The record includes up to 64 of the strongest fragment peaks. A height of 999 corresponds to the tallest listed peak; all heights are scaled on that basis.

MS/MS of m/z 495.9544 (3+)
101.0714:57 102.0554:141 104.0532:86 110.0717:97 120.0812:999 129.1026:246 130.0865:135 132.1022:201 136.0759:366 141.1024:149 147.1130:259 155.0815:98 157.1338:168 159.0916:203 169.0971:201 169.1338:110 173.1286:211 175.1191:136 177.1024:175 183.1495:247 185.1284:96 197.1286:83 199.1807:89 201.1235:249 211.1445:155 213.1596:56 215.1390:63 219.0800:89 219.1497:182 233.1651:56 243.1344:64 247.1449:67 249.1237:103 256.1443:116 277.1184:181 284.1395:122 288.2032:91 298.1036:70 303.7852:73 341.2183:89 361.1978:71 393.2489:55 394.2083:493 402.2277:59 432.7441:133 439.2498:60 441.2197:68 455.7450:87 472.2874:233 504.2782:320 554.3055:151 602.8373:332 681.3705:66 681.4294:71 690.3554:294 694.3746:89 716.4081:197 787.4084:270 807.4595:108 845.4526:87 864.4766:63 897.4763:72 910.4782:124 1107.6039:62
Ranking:
  APLPPLTEIIHER (90%)
Intensity explained: 15%
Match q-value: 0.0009
Protein match: Isoleucine--tRNA ligase, cytoplasmic (LOC116286646, A0A6P8GZZ4)
Observed mass: 1484.841 Da
Termini: one end was not made by the enzyme
Annotated peaks: imm E (102.0554), imm H (110.0717), a2 (141.1024), b2 (169.0971), y1 (175.1191), y10^3 (402.2277), y3 (441.2197), y4 (554.3055), y10^2 (602.8373), y7 (897.4763), y9 (1107.6039)

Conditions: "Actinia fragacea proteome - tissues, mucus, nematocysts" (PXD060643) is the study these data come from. The sample material stems from Actinia fragacea. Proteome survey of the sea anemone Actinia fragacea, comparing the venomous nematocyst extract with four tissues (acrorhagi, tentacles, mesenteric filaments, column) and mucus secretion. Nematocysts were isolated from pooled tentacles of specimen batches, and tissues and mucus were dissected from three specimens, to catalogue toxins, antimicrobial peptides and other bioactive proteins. The sample: extract: SDT buffer protein extract, trypsin digest. Digestion was done with trypsin. Fragmentation was carried out by HCD, with Q Exactive HF as the instrument.